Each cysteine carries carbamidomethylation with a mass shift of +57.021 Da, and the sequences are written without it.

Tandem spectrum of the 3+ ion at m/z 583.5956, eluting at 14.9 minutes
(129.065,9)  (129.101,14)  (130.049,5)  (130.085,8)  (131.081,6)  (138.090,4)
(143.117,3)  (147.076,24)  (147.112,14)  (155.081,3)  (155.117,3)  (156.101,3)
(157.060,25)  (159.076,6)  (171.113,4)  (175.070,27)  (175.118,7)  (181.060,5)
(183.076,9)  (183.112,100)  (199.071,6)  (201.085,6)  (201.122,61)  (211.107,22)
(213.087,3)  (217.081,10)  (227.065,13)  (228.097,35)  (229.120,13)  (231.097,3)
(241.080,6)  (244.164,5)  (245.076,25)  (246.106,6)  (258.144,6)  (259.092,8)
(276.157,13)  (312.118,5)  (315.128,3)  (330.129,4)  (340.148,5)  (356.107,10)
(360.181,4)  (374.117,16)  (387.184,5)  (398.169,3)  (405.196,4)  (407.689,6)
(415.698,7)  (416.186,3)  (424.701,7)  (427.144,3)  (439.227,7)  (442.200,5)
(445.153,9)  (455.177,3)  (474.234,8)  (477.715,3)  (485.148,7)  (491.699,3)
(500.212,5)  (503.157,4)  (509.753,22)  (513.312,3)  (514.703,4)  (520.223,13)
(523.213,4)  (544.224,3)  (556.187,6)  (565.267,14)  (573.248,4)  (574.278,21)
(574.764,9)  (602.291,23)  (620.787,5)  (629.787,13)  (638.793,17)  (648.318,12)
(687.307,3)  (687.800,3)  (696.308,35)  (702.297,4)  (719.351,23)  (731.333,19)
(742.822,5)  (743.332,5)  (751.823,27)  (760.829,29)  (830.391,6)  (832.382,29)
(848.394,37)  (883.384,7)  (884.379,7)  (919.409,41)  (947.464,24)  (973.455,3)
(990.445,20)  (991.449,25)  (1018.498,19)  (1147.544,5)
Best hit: EVEDEEAVEAKDEEK
Estimated confidence: 99%
Calculated mass: 1747.7636 Da | Precursor error: +0.8 ppm | Share of listed intensity explained: 54% | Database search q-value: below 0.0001 | Precursor neutral mass: 1747.765 Da
Matched peaks: 129.101: y(1)-H2O, 130.085: y(1)-NH3, 143.117: int(AV-CO), 147.112: y(1), 171.113: int(AV), 183.076: int(EA-H2O), 201.085: int(EA), 201.122: a(2), 211.107: b(2)-H2O, 217.081: int(ED-CO), 227.065: int(ED-H2O), 229.120: b(2), 231.097: int(EE-CO), 241.080: int(EE-H2O), 245.076: int(ED), 258.144: y(2)-H2O, 259.092: int(EE), 276.157: y(2), 312.118: int(EEA-H2O), 330.129: int(EEA), 340.148: b(3)-H2O, 356.107: int(EDE-H2O), 360.181: y(6)++, 374.117: int(EDE), 387.184: y(3)-H2O, 405.196: y(3), 415.698: y(7)-H2O++, 416.186: y(7)-NH3++, 424.701: y(7)++, 445.153: int(DEEA), 455.177: b(4)-H2O, 474.234: y(8)++, 503.157: int(EDEE), 509.753: y(9)++, 520.223: y(4), 565.267: y(10)-H2O++, 574.278: y(10)++, 629.787: y(11)-H2O++, 638.793: y(11)++, 648.318: y(5), 687.307: y(12)-H2O++, 687.800: y(12)-NH3++, 696.308: y(12)++, 719.351: y(6), 751.823: y(13)-H2O++, 760.829: y(13)++, 830.391: y(7)-H2O, 848.394: y(7), 947.464: y(8), 1018.498: y(9), 1147.544: y(10)

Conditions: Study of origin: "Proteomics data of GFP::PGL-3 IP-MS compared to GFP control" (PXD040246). In terms of species, the sample is from Caenorhabditis elegans. Sample details: material: embryos; treatment: heat stress (26 °C); extract: GFP-Trap immunoprecipitation. The protease used was trypsin. Data were collected with HCD fragmentation on Orbitrap Exploris 480.